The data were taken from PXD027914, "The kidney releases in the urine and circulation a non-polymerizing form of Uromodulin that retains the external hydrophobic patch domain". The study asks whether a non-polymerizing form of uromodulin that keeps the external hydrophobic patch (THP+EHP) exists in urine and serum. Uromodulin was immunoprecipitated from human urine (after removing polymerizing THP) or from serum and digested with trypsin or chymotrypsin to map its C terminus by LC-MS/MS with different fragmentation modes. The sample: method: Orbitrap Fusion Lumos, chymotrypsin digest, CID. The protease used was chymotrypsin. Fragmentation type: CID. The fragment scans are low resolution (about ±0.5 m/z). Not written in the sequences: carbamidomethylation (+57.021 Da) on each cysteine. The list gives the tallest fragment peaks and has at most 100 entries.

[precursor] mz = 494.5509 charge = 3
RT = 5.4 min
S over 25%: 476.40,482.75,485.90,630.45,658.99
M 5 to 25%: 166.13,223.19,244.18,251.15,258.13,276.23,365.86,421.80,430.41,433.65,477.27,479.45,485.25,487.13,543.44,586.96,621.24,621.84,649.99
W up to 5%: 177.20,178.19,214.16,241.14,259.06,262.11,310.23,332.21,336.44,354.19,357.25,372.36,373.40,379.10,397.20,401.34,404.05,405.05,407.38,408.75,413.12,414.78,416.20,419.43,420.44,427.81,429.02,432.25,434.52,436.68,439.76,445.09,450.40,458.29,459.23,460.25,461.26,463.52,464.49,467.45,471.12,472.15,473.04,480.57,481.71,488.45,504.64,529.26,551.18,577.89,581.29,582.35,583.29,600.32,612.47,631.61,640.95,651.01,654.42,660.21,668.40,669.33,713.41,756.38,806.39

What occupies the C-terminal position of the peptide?
F, phenylalanine.

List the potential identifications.
SSSGRHGSGSGQSSGF
Probability: 99%
Other contenders: -

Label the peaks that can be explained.
166.13 is y1 +F, 223.19 is y2 +G, 310.23 is y3 +S, 397.20 is y4 +S, 479.45 is b11++, 543.44 is b12++ +Q, 586.96 is b13++ +S, 630.45 is b14++ +S, 658.99 is b15++ +G, 244.18 is b3-H2O, 458.29 is b5-NH3, 621.24 is b14-H2O++, 649.99 is b15-H2O++

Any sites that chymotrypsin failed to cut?
It has none.

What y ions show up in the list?
y1, y2, y3 and y4.

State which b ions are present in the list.
b11, b12, b13, b14 and b15.

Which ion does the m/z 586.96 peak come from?
m/z 586.96: b13++, the first 13 residues (SSSGRHGSGSGQS), charge 2+.